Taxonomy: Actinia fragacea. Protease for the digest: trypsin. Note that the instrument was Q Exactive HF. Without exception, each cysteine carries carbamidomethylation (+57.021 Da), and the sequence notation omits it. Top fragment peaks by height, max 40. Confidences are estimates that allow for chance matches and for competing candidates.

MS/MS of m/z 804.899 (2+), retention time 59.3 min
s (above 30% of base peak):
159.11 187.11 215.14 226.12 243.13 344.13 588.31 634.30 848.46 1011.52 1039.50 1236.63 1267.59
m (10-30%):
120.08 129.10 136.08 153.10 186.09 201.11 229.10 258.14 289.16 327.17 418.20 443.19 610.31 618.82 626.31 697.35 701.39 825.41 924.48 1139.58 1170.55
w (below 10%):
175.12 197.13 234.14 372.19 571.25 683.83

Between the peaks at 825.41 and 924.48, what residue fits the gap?
Delta = 99.07; match: valine (V) (residue mass 99.07).

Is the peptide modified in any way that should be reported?
No modifications to list.

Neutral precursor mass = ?
1607.783 Da, found by subtracting 1.00728 from the m/z and multiplying the difference by 2.

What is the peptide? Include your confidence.
ELVPMDVQASFSASK (confident)

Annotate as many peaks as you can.
y2	234.14
y6	626.31
y7	697.35
y8	825.41
y9	924.48
y10	1039.50
y11	1170.55
y12	1267.59
y12++	634.30
y13++	683.83
b2	243.13
y1-H2O	129.10
a2	215.14
VP internal	197.13
PM-CO internal	201.11
PM internal	229.10
PMD internal	344.13
VPMD internal	443.19
PMDVQ internal	571.25
immonium F	120.08
Likely interfering peptide: SVANPQYFLGIEGGR [z=2] - y1 175.12, b2 187.11, b3 258.14, y3 289.16, b4 372.19, y4 418.20, y6 588.31, y7 701.39, y8 848.46, y9 1011.52, y10 1139.58, y11 1236.63